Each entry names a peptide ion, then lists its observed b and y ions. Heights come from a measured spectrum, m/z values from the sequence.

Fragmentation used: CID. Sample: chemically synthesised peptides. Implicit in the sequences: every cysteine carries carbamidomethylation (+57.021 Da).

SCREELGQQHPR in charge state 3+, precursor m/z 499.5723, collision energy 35
175.119 = 11 y1
205.119 = 5 y3^2
248.070 = 5 b2
267.110 = 3 b4^2
269.148 = 3 y4^2
272.172 = 100 y2
331.632 = 6 b5^2
333.178 = 4 y5^2
361.688 = 19 y6^2
388.174 = 10 b6^2
404.171 = 11 b3
409.231 = 80 y3
418.230 = 48 y7^2
480.714 = 52 b8^2
482.752 = 16 y8^2
533.214 = 12 b4
537.289 = 66 y4
544.743 = 20 b9^2
547.273 = 5 y9^2
613.273 = 62 b10^2
625.323 = 10 y10^2
662.256 = 59 b5
665.348 = 20 y5
705.339 = 16 y11^2
722.369 = 32 y6
775.340 = 34 b6
832.362 = 16 b7
835.453 = 4 y7
960.420 = 17 b8
964.496 = 1 y8
1088.479 = 14 b9

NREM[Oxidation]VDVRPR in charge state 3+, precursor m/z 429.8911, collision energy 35
136.079 = 1 b2^2
136.589 = 1 y2^2
175.119 = 1 y1
214.640 = 1 y3^2
264.174 = 100 y4^2
271.151 = 1 b2
272.172 = 4 y2
274.118 = 1 b4^2
321.688 = 1 y5^2
323.652 = 1 b5^2
371.222 = 1 y6^2
381.166 = 1 b6^2
400.194 = 1 b3
444.740 = 1 y7^2
509.261 = 1 y8^2
527.341 = 1 y4
547.229 = 1 b4
557.277 = 1 b9^2
587.311 = 1 y9^2
642.368 = 1 y5
646.298 = 1 b5
741.437 = 1 y6
761.325 = 21 b6
860.393 = 1 b7
1017.515 = 1 y8

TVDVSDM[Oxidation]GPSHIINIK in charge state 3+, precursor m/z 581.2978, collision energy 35
201.123 = 6 b2
244.166 = 1 y4^2
260.197 = 1 y2
316.150 = 2 b3
369.237 = 1 y6^2
374.240 = 1 y3
412.753 = 1 y7^2
415.219 = 2 b4
461.279 = 1 y8^2
487.324 = 1 y4
489.790 = 1 y9^2
502.251 = 1 b5
563.308 = 4 y10^2
600.408 = 1 y5
617.278 = 1 b6
620.821 = 2 y11^2
664.337 = 15 y12^2
713.872 = 7 y13^2
737.467 = 1 y6
741.848 = 8 b14^2
764.313 = 1 b7
771.385 = 100 y14^2
798.390 = 1 b15^2
820.919 = 1 y15^2
821.335 = 1 b8
918.387 = 1 b9
921.552 = 1 y8
978.573 = 1 y9
1125.609 = 1 y10

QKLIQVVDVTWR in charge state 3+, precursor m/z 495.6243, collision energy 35
175.119 = 4 y1
181.103 = 18 y2^2
231.627 = 1 y3^2
242.168 = 7 b4^2
257.161 = 1 b2
281.161 = 4 y4^2
306.197 = 6 b5^2
338.674 = 3 y5^2
355.732 = 24 b6^2
361.198 = 15 y2
370.245 = 3 b3
388.208 = 27 y6^2
405.266 = 50 b7^2
437.743 = 11 y7^2
462.246 = 53 y3
483.329 = 21 b4
501.772 = 2 y8^2
512.313 = 14 b9^2
558.314 = 1 y9^2
561.314 = 21 y4
562.837 = 12 b10^2
611.388 = 7 b5
676.341 = 100 y5
678.904 = 10 y11^2
710.456 = 21 b6
775.410 = 18 y6
809.524 = 3 b7
874.478 = 6 y7
924.551 = 2 b8

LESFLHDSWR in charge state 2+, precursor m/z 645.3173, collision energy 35
243.134 = 11 b2
330.166 = 8 b3
350.662 = 9 y5^2
361.198 = 4 y2
364.192 = 2 b6^2
407.204 = 9 y6^2
448.230 = 28 y3
465.222 = 1 b8^2
477.234 = 4 b4
480.738 = 8 y7^2
524.254 = 100 y8^2
558.261 = 1 b9^2
563.257 = 39 y4
590.318 = 4 b5
700.316 = 83 y5
727.377 = 13 b6
813.400 = 35 y6
842.404 = 15 b7
929.436 = 3 b8
960.469 = 12 y7
1047.501 = 26 y8
1115.516 = 3 b9
1176.543 = 1 y9

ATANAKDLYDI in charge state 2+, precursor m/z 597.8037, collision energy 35
173.092 = 1 b2
244.129 = 1 b3
247.129 = 21 y2
279.156 = 9 b6^2
358.172 = 3 b4
393.211 = 1 b8^2
410.192 = 9 y3
419.221 = 1 y7^2
429.209 = 6 b5
474.743 = 2 b9^2
511.761 = 4 y9^2
523.276 = 17 y4
532.256 = 100 b10^2
557.304 = 4 b6
562.285 = 3 y10^2
638.303 = 2 y5
672.331 = 2 b7
766.398 = 11 y6
785.415 = 22 b8
837.435 = 6 y7
948.479 = 45 b9
951.478 = 7 y8
1022.515 = 10 y9
1063.505 = 20 b10
1123.563 = 1 y10

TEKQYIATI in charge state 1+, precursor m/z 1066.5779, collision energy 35
359.193 = 1 b3
487.251 = 12 b4
580.334 = 1 y5
650.314 = 23 b5
708.393 = 5 y6
763.398 = 92 b6
834.436 = 85 b7
836.488 = 22 y7
935.483 = 100 b8
965.530 = 1 y8

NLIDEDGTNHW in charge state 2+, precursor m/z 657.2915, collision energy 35
205.097 = 1 y1
228.134 = 18 b2
341.218 = 40 b3
342.156 = 7 y2
365.151 = 1 y6^2
429.672 = 1 y7^2
456.199 = 10 y3
456.245 = 10 b4
487.186 = 1 y8^2
543.728 = 13 y9^2
555.247 = 6 b10^2
557.247 = 6 y4
585.288 = 5 b5
600.270 = 7 y10^2
614.268 = 15 y5
700.315 = 6 b6
729.295 = 18 y6
757.336 = 1 b7
858.338 = 17 y7
858.384 = 17 b8
972.427 = 2 b9
973.365 = 100 y8
1086.449 = 78 y9
1109.486 = 3 b10
1199.533 = 1 y10

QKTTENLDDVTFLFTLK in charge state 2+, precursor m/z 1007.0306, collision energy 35
358.208 = 5 b3
361.245 = 23 y3
459.256 = 2 b4
508.313 = 54 y4
523.243 = 1 b9^2
542.308 = 2 y9^2
588.299 = 10 b5
621.397 = 38 y5
623.302 = 3 b11^2
656.363 = 3 y11^2
702.342 = 6 b6
713.385 = 2 y12^2
753.378 = 4 b13^2
768.465 = 45 y6
815.426 = 11 b7
826.912 = 5 b14^2
828.430 = 6 y14^2
869.513 = 81 y7
877.436 = 9 b15^2
878.954 = 7 y15^2
930.453 = 28 b8
933.978 = 18 b16^2
943.001 = 11 y16^2
968.582 = 90 y8
1045.480 = 20 b9
1083.609 = 100 y9
1144.548 = 12 b10
1198.635 = 98 y10
1245.596 = 7 b11
1311.719 = 38 y11
1392.664 = 10 b12
1425.762 = 88 y12
1505.748 = 10 b13
1554.805 = 19 y13
1652.817 = 11 b14
1655.853 = 28 y14
1753.864 = 2 b15
1756.900 = 46 y15
1866.948 = 2 b16
1884.995 = 1 y16

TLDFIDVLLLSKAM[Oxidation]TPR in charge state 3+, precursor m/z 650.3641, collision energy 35
187.113 = 3 y3^2
215.139 = 4 b2
260.631 = 1 y4^2
272.172 = 1 y2
296.150 = 1 y5^2
330.166 = 3 b3
360.197 = 1 y6^2
373.219 = 1 y3
403.713 = 1 y7^2
460.255 = 1 y8^2
477.234 = 1 b4
516.797 = 2 y9^2
520.255 = 1 y4
573.339 = 1 y10^2
590.318 = 1 b5
591.292 = 2 y5
622.873 = 1 y11^2
680.387 = 8 y12^2
705.345 = 1 b6
715.419 = 1 b13^2
719.387 = 1 y6
736.929 = 6 y13^2
788.936 = 1 b14^2
804.414 = 1 b7
806.419 = 1 y7
810.463 = 14 y14^2
839.460 = 1 b15^2
867.977 = 100 y15^2
917.498 = 1 b8
919.503 = 1 y8
924.519 = 1 y16^2
1030.582 = 1 b9
1032.587 = 1 y9
1143.666 = 1 b10
1145.671 = 1 y10
1230.698 = 1 b11
1359.766 = 1 y12